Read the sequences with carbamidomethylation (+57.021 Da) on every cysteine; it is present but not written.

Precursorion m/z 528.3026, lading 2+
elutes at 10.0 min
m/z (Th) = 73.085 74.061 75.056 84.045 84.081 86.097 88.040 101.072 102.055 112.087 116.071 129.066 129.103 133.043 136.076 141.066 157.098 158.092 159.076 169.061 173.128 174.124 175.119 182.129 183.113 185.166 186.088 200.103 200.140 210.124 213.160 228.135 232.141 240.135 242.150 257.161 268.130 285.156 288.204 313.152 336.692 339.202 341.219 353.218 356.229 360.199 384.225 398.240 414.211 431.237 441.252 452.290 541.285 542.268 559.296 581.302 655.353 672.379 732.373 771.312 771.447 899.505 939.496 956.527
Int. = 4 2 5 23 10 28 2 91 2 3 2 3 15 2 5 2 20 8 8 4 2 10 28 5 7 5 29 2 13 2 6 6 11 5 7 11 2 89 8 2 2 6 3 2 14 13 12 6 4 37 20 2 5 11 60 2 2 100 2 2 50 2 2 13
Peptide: VGQVIQAQGR
Assignment confidence: 99%
Modified residues: none
Theoretical neutral mass: 1054.5883 Da
Precursor error: +2.2 ppm
Explained intensity: 85%
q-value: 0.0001
Source protein: Syntenin-2 (Sdcbp2, Q99JZ0)
Residues: 13-22
Protein's organism: Mus musculus
Order taken from the database: none
Labelled peaks:
immonium Q-NH3: 84.045
immonium L/I: 86.097
immonium Q: 101.072
immonium R-NH3: 112.087
a(2): 129.103
b(2): 157.098
y(1)-NH3: 158.092
y(1): 175.119
internal VI-CO: 185.166
internal GQ: 186.088
internal QA: 200.103
internal QV-CO: 200.140
internal VI: 213.160
internal QV: 228.135
y(2): 232.141
internal IQ: 242.150
a(3): 257.161
b(3)-NH3: 268.130
b(3): 285.156
y(6)++: 336.692
internal QVI: 341.219
a(4): 356.229
y(3): 360.199
b(4): 384.225
internal GQVI: 398.240
y(4)-NH3: 414.211
y(4): 431.237
y(5)-NH3: 542.268
y(5): 559.296
y(6)-NH3: 655.353
y(6): 672.379
y(7): 771.447
y(8): 899.505
y(9)-NH3: 939.496
y(9): 956.527

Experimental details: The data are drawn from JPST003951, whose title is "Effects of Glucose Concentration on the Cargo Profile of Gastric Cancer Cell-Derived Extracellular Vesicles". This one is from Mus musculus. The study asks how glucose availability shapes the cargo of extracellular vesicles released by gastric cancer cells. GAN-KP mouse gastric cancer cells were cultured in normal glucose, high glucose or long-term high glucose (a model of chronic diabetes), and EVs from the conditioned media were profiled by proteomics and transcriptomics. Sample conditions: strain: GAN-KP gastric cancer cells; material: extracellular vesicles from conditioned medium. Proteolysis was carried out with trypsin. MS instrument: Q Exactive.